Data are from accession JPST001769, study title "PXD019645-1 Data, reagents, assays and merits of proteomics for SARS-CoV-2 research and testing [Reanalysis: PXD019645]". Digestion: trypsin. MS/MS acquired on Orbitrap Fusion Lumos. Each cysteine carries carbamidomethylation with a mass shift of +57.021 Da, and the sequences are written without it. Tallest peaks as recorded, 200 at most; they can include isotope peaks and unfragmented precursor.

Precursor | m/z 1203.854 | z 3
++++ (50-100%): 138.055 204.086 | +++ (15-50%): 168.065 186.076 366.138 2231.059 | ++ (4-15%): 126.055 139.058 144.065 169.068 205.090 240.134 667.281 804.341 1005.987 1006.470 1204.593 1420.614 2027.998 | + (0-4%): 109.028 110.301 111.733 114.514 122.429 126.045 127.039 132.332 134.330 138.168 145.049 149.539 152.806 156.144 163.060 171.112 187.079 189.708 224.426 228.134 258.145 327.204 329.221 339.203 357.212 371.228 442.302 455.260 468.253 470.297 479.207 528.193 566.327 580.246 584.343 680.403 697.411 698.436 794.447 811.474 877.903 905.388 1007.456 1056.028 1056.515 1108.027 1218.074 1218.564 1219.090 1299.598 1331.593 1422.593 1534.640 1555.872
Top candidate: VASVININPN(+1581.56)TTHSTGSCR
Probability: 90%
Elemental formula: C142H237N31O75S; Share of listed intensity explained: 81%; Bond coverage: 11 of 18; Precursor neutral mass: 3608.540 Da; Residues whose order the peaks leave open: V1-S3, P9-T11, G16-R19
Labelled peaks: 479.207 = y4 | 580.246 = y5 +T | 667.281 = y6 +S | 804.341 = y7 +H | 905.388 = y8 +T | 1331.593 = y12 | 258.145 = b3 +VAS | 357.212 = b4 +V | 470.297 = b5 +I | 584.343 = b6 +N | 697.411 = b7 +I | 811.474 = b8 +N | 240.134 = b3-H2O | 339.203 = b4-H2O | 566.327 = b6-H2O | 680.403 = b7-NH3 | 794.447 = b8-NH3 | 329.221 = a4 | 442.302 = a5 | 138.055 = HexNAc fragment | 144.065 = HexNAc fragment | 168.065 = HexNAc-2H2O | 186.076 = HexNAc-H2O | 204.086 = HexNAc | 366.138 = HexHexNAc | 528.193 = Hex2HexNAc | 2027.998 = Y0 | 2231.059 = Y1 | 228.134 = internal-IN | 327.204 = internal-VIN | 371.228 = internal-ASVI | 455.260 = internal-ININ | 139.058 = HexNAc fragment M+1 | 169.068 = HexNAc-2H2O M+1 | 187.079 = HexNAc-H2O M+1 | 205.090 = HexNAc M+1